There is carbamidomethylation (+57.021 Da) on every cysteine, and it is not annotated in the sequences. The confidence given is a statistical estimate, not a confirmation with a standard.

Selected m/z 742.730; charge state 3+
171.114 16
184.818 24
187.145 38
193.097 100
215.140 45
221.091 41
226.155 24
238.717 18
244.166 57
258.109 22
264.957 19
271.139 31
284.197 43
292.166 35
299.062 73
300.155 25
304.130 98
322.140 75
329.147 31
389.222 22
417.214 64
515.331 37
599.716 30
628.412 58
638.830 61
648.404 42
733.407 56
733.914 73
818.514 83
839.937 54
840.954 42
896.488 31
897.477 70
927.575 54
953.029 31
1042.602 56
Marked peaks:
- internal GI, 171.11
- internal TL-CO, 187.15
- a2, 193.10
- internal TL, 215.14
- b2, 221.09
- y2-H2O, 226.16
- y2, 244.17
- internal GII, 284.20
- internal YK, 292.17
- internal EGI, 300.16
- b3-H2O, 304.13
- b3, 322.14
- internal YKP, 389.22
- b4-H2O, 417.21
- y5, 648.40
- y7, 818.51
- y15^2, 839.94
- y16^2, 896.49
- y17^2, 953.03
Match: GYTLLSEGIDEMVGIIYKPK (confidence 0.90)
PTMs: none | Elemental formula: C102H164N22O31S | Calculated monoisotopic mass: 2225.1654 Da | From protein: U5 small nuclear ribonucleoprotein 200 kDa helicase (Snrnp200, Q6P4T2) | Taxon: Mus musculus | Precursor neutral mass: 2225.168 Da

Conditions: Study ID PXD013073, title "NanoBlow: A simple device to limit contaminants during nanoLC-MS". Species of origin: Mus musculus. Sample details: material: brain tryptic digest; dose: 100 ng peptide injected. Digestion enzyme: trypsin. MS/MS on Q Exactive, fragmentation by HCD.